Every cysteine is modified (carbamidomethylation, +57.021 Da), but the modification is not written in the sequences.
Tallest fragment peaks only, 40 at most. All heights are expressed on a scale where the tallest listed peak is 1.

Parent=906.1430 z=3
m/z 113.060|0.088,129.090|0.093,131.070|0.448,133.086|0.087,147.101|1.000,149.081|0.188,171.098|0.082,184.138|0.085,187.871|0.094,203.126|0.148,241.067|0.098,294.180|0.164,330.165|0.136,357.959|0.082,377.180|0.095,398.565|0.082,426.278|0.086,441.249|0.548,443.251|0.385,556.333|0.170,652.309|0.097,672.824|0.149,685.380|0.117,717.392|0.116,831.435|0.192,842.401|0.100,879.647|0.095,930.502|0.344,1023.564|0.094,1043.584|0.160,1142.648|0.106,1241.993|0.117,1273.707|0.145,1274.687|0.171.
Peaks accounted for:
mz,ion
294.180,y2
441.249,y3
717.392,y5
831.435,y6
930.502,y7
1043.584,y8
1142.648,y9
1273.707,y10
330.165,b3
443.251,b4
556.333,b5
685.380,b6
377.180,VNY internal
Sequence: ITDLIEDLDSQTVMVLVNYIFFK (secure, 99%)
Modifications: none
Formula: C126H198N26O38S
Precursor error: -0.3 ppm
Matched intensity: 43%
Backbone bonds with an ion: 12 of 22
Precursor neutral mass: 2715.407 Da
Stretches of unproven order: I1-D3, D7-V13, Y19-I20, F22-K23

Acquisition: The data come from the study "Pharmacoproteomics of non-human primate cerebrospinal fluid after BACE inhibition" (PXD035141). Sample organism: Macaca mulatta. Experimental condition: material: cerebrospinal fluid. Protein cleavage by trypsin. The mass spectrometer used was Q Exactive, with HCD as the fragmentation method.